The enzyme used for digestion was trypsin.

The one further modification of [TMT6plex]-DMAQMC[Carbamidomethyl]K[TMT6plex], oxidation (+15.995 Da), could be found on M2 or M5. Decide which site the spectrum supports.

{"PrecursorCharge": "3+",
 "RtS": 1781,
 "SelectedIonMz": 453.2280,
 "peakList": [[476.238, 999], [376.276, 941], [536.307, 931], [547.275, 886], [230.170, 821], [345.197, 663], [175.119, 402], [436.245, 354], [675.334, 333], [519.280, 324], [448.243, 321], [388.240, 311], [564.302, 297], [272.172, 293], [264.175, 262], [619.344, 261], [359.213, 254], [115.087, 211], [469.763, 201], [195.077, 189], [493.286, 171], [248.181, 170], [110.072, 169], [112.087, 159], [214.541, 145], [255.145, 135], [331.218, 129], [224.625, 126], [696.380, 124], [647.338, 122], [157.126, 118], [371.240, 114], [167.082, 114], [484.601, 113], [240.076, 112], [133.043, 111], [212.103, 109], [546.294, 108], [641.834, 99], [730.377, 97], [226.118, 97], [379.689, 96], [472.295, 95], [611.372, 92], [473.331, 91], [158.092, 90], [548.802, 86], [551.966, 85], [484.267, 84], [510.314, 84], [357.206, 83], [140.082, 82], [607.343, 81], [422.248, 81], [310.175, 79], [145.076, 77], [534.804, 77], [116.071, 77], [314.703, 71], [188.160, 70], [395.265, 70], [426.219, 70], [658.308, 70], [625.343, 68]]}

The modified residue is M5: [TMT6plex]-DMAQM[Oxidation]C[Carbamidomethyl]K[TMT6plex]. Modification at M5 explains b2 at 476.238, b3 at 547.275 and b4 at 675.334; modification at M2 does not.

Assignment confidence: 99%
Peak assignments: 476.24 [b2], 376.28 [y1], 536.31 [y2], 547.28 [b3], 230.17 [cleaved tag], 345.20 [b1], 675.33 [b4], 519.28 [a3], 448.24 [a2], 619.34 [y3-64], 647.34 [a4], 133.04 [imm. C(cam)], 658.31 [b4-17]